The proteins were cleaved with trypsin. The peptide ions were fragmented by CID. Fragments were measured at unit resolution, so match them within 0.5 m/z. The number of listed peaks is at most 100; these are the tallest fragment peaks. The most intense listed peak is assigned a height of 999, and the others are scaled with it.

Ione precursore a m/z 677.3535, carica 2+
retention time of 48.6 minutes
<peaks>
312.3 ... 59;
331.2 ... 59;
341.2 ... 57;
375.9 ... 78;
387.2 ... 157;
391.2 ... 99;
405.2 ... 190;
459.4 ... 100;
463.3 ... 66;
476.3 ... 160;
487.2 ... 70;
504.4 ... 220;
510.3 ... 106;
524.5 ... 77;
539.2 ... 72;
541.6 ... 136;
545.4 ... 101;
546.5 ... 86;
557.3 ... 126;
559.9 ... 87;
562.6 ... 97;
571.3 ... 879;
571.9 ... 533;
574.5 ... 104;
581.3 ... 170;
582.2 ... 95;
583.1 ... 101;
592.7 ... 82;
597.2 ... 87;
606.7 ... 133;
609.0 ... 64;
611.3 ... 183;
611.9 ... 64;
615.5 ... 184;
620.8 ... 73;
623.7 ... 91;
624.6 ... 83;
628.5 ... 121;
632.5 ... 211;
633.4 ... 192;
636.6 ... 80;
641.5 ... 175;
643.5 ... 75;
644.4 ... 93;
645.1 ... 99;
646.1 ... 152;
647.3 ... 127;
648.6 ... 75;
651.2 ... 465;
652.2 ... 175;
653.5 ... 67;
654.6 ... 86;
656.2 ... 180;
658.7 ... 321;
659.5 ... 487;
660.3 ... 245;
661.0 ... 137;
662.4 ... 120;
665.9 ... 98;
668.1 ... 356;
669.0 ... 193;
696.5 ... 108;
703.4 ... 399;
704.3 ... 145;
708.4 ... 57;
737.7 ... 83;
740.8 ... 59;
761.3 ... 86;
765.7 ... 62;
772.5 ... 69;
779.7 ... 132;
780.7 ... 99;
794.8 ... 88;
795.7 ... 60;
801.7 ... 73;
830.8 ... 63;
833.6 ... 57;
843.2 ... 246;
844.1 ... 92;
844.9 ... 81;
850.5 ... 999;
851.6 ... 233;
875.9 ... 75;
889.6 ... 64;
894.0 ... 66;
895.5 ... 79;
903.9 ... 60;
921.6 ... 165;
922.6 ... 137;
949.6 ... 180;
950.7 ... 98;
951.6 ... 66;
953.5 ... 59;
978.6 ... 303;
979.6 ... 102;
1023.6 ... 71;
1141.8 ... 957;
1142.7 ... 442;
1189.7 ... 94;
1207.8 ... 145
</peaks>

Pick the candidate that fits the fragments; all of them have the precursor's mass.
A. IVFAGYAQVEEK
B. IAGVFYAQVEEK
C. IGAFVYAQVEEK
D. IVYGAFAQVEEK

It is D, IVYGAFAQVEEK. Number of matched b and y ions: 11 for A, 11 for B, 11 for C and 14 for D.

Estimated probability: 99%
Peak identities: 405.2: y_3, 632.5: y_5, 703.4: y_6, 850.5: y_7, 921.6: y_8, 978.6: y_9, 1141.8: y_10, 571.3: y_10^2, 949.6: b_9, 1207.8: b_11, 387.2: y_3-18, 1189.7: b_11-18, 476.3: a_5, 504.4: y_4 or b_5, 668.1: precursor-18^2, 704.3: y_6 isotope, 851.6: y_7 isotope, 950.7: b_9 isotope, 979.6: y_9 isotope, 1142.7: y_10 isotope